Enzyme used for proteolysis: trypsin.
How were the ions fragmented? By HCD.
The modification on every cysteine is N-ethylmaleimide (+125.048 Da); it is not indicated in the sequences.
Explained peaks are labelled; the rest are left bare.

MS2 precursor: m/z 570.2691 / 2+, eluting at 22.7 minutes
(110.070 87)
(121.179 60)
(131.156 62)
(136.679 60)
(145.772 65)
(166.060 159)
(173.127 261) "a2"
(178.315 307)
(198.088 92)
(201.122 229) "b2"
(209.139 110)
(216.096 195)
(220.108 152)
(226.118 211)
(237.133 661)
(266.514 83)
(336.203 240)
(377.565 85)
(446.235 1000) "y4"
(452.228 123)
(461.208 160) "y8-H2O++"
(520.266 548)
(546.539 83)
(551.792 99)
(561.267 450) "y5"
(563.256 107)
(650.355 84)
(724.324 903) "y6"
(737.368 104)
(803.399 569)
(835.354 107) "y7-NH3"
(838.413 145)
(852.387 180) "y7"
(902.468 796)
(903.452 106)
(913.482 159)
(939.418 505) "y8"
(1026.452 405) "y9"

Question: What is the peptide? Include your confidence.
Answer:
- LSSQYDPSSR 0.99

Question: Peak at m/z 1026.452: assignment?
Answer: Peak m/z 1026.452 -> y9: the last 9 residues (SSQYDPSSR), charge 1+.

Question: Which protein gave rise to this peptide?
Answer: AFG3 family protein (Rt10032_c19g6206, A0A511KP92, Rhodotorula toruloides), residues 167 to 176 (not unique: other genes encoding it, 2).